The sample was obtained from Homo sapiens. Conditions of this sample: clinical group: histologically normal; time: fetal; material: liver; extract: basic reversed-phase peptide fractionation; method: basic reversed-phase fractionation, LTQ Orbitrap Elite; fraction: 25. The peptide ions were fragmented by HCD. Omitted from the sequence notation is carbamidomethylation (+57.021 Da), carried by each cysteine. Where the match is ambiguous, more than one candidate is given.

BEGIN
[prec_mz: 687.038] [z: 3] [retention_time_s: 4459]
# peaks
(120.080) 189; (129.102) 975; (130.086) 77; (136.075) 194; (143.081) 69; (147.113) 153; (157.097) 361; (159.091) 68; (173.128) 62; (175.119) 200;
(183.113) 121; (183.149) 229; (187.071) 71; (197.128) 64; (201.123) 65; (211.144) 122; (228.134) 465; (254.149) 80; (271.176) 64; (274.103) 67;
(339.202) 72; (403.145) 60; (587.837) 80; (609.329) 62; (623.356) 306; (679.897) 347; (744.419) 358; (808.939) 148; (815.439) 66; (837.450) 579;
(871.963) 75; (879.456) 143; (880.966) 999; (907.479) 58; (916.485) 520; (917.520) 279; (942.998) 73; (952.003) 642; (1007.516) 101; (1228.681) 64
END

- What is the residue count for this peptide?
  Residues: 20.

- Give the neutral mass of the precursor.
  2058.092 Da, found by subtracting 1.00728 from the m/z and multiplying the difference by 3.

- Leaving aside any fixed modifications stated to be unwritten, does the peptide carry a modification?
  No modifications to list.

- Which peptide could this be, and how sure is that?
  GVAASGEEIATRPFQLVTGR
P(correct): 0.99
Other possibilities: n/a

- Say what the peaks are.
  - y16 2+, 880.966
- a2, 129.102
- y18 2+, 952.003
- y15 2+, 837.450
- y17 2+, 916.485
- b3, 228.134
- b2, 157.097
- y13 2+, 744.419
- y12 2+, 679.897
- y11 2+, 623.356
- y8, 917.520
- y1, 175.119
- immonium F, 120.080
- y14 2+, 808.939
- internal VT-H2O, 183.113
- y10 2+, 587.837
- y16-H2O 2+, 871.963
- b19 2+, 942.998
- internal GE, 187.071
- internal AA, 143.081
- internal SGE, 274.103
- internal VT, 201.123
- y11-NH3, 1228.681
- internal VT-CO, 173.128
- internal SGEE, 403.145
- y17-H2O 2+, 907.479

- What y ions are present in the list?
  y1, y8, y10, y11, y12, y13, y14, y15, y16, y17 and y18.

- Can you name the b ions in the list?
  b2, b3 and b19.